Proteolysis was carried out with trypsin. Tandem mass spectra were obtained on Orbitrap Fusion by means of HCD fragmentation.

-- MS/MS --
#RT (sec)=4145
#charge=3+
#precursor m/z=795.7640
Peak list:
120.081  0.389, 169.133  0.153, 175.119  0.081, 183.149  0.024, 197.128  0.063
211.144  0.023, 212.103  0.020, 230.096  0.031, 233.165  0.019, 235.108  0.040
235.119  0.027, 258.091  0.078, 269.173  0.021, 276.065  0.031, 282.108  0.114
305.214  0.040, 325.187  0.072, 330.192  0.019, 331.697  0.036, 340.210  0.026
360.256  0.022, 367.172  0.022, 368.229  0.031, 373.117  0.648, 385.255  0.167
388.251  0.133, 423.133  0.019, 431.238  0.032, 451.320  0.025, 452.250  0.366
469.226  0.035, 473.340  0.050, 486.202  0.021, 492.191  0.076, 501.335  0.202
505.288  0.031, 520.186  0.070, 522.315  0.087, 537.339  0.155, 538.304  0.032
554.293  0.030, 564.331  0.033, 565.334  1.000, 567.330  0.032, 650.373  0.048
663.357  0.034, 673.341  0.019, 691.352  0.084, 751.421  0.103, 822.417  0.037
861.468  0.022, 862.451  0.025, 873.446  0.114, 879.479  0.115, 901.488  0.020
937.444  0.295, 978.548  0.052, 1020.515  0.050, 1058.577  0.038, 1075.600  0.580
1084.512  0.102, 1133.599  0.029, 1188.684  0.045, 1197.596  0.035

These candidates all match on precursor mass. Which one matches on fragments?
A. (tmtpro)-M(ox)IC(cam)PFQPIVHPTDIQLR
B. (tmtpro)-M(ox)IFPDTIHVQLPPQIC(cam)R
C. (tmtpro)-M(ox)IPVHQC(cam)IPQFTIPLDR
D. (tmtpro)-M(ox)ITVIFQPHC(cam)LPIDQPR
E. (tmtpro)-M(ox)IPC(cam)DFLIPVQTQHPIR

The answer is (tmtpro)-M(ox)IPC(cam)DFLIPVQTQHPIR, option E.

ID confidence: 99%
Matched peaks: 565.33 (b2) | 373.12 (internal PC(cam)D) | 1075.60 (y9) | 120.08 (immonium F) | 452.25 (b1) | 937.44 (b5) | 501.34 (b2-CH4SO) | 385.26 (y3) | 537.34 (a2) | 169.13 (internal PV-CO) | 879.48 (y7) | 873.45 (b5-CH4SO) | 751.42 (y6) | 1084.51 (b6) | 522.32 (y4) | 691.35 (internal PVQTQH) | 175.12 (y1) | 258.09 (internal PC(cam)) | 325.19 (internal PVQ) | 520.19 (internal PC(cam)DF) | 197.13 (internal PV) | 978.55 (y8) | 1020.52 (b6-CH4SO) | 650.37 (y5) | 1188.68 (y10) | 305.21 (whole tag) | 1058.58 (y9-NH3) | 822.42 (b4) | 1197.60 (b7) | 431.24 (y7-H2O++) | 538.30 (y9++) | 505.29 (y4-NH3) | 230.10 (internal PC(cam)-CO) | 368.23 (y3-NH3) | 276.07 (internal C(cam)D) | 554.29 (internal PVQTQ) | 1133.60 (b7-CH4SO) | 235.12 (internal HP) | 862.45 (y14++) | 183.15 (internal IP-CO) | 211.14 (internal IP) | 367.17 (internal TQH) | 861.47 (y7-H2O) | 486.20 (internal IPC(cam)D) | 423.13 (internal C(cam)DF)